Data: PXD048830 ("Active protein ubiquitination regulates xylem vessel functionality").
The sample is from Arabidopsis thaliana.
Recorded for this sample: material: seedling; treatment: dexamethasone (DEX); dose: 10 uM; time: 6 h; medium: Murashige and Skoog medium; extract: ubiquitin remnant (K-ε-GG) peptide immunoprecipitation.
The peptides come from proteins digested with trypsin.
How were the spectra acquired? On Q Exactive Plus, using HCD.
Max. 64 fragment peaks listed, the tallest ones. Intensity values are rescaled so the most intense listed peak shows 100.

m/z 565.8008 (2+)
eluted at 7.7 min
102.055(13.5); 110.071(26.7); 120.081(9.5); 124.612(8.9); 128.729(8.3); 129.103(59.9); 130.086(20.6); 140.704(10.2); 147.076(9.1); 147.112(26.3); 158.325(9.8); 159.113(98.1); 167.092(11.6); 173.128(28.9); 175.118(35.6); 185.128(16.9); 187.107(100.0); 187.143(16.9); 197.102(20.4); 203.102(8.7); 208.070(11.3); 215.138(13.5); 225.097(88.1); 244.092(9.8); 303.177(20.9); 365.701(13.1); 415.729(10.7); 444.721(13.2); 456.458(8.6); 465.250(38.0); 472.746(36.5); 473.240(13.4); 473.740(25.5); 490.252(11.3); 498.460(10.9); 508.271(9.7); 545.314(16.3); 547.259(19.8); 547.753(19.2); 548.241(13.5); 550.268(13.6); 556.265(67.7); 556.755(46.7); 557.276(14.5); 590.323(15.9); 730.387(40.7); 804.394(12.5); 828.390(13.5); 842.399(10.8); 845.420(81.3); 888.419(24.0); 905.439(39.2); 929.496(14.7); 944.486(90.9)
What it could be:
* SVVDNAK[GG]QR, 99%
Modifications: a diglycine remnant of ubiquitin on K7 | Calculated monoisotopic mass: 1129.5840 Da | Mass error: +2.7 ppm | Matched intensity: 38% | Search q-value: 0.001 | Neutral mass: 1129.587 Da
Explained peaks: a(2) = 159.113 | y(1) = 175.118 | b(2) = 187.107 | y(2) = 303.177 | y(5)²⁺ = 365.701 | y(7)²⁺ = 472.746 | y(3) = 545.314 | y(5) = 730.387 | y(6)-NH3 = 828.390 | y(6) = 845.420 | y(7) = 944.486